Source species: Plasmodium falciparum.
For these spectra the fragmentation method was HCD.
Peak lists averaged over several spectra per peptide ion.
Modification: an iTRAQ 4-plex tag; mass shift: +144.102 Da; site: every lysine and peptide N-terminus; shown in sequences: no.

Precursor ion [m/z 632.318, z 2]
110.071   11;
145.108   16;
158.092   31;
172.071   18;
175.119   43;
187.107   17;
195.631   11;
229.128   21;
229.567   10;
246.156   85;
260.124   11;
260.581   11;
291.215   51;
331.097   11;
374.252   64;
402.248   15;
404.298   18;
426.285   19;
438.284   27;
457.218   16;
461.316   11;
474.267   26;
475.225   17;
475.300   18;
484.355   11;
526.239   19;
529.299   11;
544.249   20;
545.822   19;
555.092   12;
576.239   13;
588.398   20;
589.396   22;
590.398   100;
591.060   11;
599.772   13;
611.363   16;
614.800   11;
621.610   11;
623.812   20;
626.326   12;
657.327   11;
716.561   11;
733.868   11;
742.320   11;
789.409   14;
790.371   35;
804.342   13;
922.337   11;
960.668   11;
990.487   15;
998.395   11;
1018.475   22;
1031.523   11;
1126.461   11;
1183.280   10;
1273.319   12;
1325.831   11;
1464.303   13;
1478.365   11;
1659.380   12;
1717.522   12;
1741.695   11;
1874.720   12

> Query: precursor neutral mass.
A neutral mass of 1262.621 Da follows from (m/z − 1.00728) × 2.

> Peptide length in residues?
Residue count: 10.

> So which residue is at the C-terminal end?
Arginine, symbol R.

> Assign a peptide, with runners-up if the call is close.
#1 ENSSLDIDAR	very high, 99%

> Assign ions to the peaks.
- 145.108: tag ion
- 158.092: y1-NH3
- 175.119: y1
- 229.128: y2-NH3
- 246.156: y2
- 457.218: b3-H2O
- 474.267: y4
- 475.225: b3
- 544.249: b4-H2O
- 657.327: b5-H2O
- 789.409: y7
- 790.371: b6
- 990.487: y9
- 1018.475: b8

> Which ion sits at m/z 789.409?
What appears at m/z 789.409 is y7, namely the last 7 residues (SLDIDAR), charge 1+.

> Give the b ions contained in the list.
b3, b6 and b8.

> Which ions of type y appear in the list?
y1, y2, y4, y7 and y9.